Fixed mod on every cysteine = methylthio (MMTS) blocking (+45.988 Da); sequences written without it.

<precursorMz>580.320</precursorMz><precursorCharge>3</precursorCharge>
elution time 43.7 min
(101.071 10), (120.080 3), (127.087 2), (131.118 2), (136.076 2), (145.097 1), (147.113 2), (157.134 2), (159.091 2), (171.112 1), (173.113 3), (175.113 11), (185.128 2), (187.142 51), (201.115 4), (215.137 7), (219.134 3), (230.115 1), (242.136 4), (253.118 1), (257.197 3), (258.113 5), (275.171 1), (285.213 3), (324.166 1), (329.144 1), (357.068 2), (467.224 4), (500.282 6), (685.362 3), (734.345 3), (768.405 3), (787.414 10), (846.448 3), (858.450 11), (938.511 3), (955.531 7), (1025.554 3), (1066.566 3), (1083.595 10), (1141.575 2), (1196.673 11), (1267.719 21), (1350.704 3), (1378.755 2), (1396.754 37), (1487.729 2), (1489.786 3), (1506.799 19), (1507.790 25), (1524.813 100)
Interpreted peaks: 500.282 [y4], 955.531 [y8], 1083.595 [y9 +Q], 1196.673 [y10 +L], 1267.719 [y11 +A], 1396.754 [y12 +E], 1524.813 [y13 +Q], 215.137 [b2 +TI], 768.405 [y6-NH3], 938.511 [y8-NH3], 1066.566 [y9-NH3], 1378.755 [y12-H2O], 1506.799 [y13-H2O], 1507.790 [y13-NH3], 187.142 [a2], 157.134 [internal-AL-CO], 171.112 [internal-AV], 185.128 [internal-AL], 329.144 [internal-QEA], 101.071 [imm. Q]
Sequence: TIQEALQAVREPVER, 0.99
Molecular formula: C74H127N23O25
Explained intensity: 76%
Bonds covered: 7 of 14
Stretches of unproven order: T1-I2, A8-E11, P12-R15

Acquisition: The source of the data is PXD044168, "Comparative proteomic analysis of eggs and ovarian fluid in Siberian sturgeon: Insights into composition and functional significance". This one is from Acipenser baerii. Peptides were generated by digestion with trypsin. Instrument = Orbitrap Exploris 480.